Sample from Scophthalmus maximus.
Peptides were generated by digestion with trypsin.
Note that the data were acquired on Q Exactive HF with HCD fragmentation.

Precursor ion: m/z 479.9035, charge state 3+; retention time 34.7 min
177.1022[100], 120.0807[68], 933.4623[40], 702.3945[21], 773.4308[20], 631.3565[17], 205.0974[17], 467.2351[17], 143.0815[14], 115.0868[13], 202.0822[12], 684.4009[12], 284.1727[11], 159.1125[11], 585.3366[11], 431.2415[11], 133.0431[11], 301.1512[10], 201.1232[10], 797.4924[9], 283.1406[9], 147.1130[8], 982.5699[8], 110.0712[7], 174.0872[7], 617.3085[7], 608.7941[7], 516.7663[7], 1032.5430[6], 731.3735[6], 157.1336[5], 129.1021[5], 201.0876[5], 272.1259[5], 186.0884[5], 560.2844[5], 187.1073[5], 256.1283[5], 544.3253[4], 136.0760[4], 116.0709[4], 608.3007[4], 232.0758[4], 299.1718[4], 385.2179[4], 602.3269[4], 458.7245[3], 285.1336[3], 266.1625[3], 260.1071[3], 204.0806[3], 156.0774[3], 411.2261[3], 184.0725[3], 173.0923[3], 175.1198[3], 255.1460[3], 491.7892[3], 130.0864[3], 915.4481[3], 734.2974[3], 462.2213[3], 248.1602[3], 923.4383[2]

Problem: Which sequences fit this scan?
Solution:
#1 GFNSVC(cam)AASIFHK (confident, 99%)

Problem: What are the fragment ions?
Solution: 110.0712 is immonium H | 120.0807 is immonium F | 129.1021 is y1-H2O+ | 130.0864 is y1-NH3+ | 133.0431 is immonium C(cam) | 147.1130 is y1+ | 159.1125 is internal-SV-CO | 174.0872 is internal-NS-CO | 177.1022 is a2+ | 184.0725 is internal-NS-H2O | 187.1073 is internal-SV | 201.1232 is internal-SI | 202.0822 is internal-NS | 204.0806 is internal-C(cam)A-CO | 205.0974 is b2+ | 232.0758 is internal-C(cam)A | 260.1071 is internal-VC(cam) | 266.1625 is y2-H2O+ | 283.1406 is internal-NSV-H2O | 284.1727 is y2+ | 285.1336 is internal-FH | 301.1512 is internal-NSV | 431.2415 is y3+ | 458.7245 is y8-NH3++ | 467.2351 is y8++ | 516.7663 is y9++ | 544.3253 is y4+ | 560.2844 is y10++ | 608.3007 is y11-H2O++ | 608.7941 is y11-NH3++ | 617.3085 is y11++ | 631.3565 is y5+ | 702.3945 is y6+ | 773.4308 is y7+ | 915.4481 is y8-H2O+ | 933.4623 is y8+
Looks chimeric with: AAEALGQLVSIHTK [z=3] - 143.0815 is b2+ | 248.1602 is y2+ | 272.1259 is b3+ | 385.2179 is y3+ | 585.3366 is y5+ | 684.4009 is y6+ | 797.4924 is y7+ | 982.5699 is y9+